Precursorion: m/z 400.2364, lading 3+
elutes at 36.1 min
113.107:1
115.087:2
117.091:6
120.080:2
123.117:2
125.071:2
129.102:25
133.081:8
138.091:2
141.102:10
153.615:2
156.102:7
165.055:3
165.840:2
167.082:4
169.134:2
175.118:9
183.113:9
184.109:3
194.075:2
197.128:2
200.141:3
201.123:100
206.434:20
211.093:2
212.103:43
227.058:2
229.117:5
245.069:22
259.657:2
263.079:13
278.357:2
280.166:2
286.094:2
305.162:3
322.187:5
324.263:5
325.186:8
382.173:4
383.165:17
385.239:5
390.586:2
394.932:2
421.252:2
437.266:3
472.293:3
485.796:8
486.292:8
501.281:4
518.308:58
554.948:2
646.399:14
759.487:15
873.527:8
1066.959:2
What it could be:
1. DLPNLKPVFR - firm
Modifications: none
Calculated mass: 1197.6870 Da
Error: +0.3 ppm
Explained intensity: 60%
Backbone bonds with an ion: 8 of 9
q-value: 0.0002
From protein: Large ribosomal subunit protein uL30 (rpl30, Q9HH78)
Location: 109-118
Protein's organism: Pyrococcus furiosus
Measured neutral mass: 1197.687 Da
Order not fixed by the main ion series: D1-L2
Marked peaks:
- a2, 201.12
- y4, 518.31
- int PN, 212.10
- y6, 759.49
- y5, 646.40
- y1, 175.12
- int LPN, 325.19
- y7, 873.53
- y8 2+, 485.80
- b2, 229.12
- y2, 322.19
- y4-NH3, 501.28
- y7 2+, 437.27
- int PN-CO, 184.11
- y2-NH3, 305.16
- int KPVF, 472.29
- y3, 421.25
- int PV-CO, 169.13
- y4 2+, 259.66
- int PV, 197.13
- imm(F), 120.08

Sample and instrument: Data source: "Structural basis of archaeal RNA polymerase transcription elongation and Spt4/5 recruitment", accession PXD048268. Species: Pyrococcus furiosus. The peptides come from proteins digested with trypsin. The mass spectrometer used for acquisition was Q Exactive HF.